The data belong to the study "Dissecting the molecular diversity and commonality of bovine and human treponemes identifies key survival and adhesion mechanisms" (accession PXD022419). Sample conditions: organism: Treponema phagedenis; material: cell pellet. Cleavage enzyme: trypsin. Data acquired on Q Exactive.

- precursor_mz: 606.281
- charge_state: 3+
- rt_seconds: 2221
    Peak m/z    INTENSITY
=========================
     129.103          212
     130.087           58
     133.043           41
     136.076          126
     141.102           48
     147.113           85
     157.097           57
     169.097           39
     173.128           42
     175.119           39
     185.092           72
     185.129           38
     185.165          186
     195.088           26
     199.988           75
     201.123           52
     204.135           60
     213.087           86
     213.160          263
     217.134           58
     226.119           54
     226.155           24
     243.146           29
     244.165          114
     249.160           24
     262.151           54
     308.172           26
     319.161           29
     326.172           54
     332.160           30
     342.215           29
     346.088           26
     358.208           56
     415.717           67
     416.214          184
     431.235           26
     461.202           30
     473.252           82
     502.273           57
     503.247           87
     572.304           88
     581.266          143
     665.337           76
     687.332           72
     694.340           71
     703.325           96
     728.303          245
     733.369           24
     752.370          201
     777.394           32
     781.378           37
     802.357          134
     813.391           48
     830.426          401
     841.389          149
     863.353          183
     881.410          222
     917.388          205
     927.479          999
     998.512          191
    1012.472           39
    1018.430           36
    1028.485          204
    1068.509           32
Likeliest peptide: GHISEGM(+15.99)LLC(+57.02)AESPDGK [firm]
Mods: oxidation on M7 and carbamidomethylation on C10
Elemental formula: C74H121N21O28S2
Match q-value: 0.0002
Order not fixed by the main ion series: G1-H2, S4-G6, A11-E12
Peak annotations: y1 = 147.113, y2 = 204.135, y3 = 319.161, y4 = 416.214, y5 = 503.247, y7 = 703.325, y8 = 863.353, b2 = 195.088, b3 = 308.172, b6 = 581.266, b7 = 728.303, b8 = 841.389, y1-H2O = 129.103, y1-NH3 = 130.087, b8-CH4SO = 777.394, a8 = 813.391, imm(C(cam)) = 133.043
Another precursor seems to contribute: SPFESYAAQGR, charge 2, m/z 606.79; its peaks: y1 = 175.119, b2 = 185.092, b3 = 332.160, y4 = 431.235, b4 = 461.202, y5 = 502.273, y6 = 665.337, y7 = 752.370, y8 = 881.410, y9 = 1028.485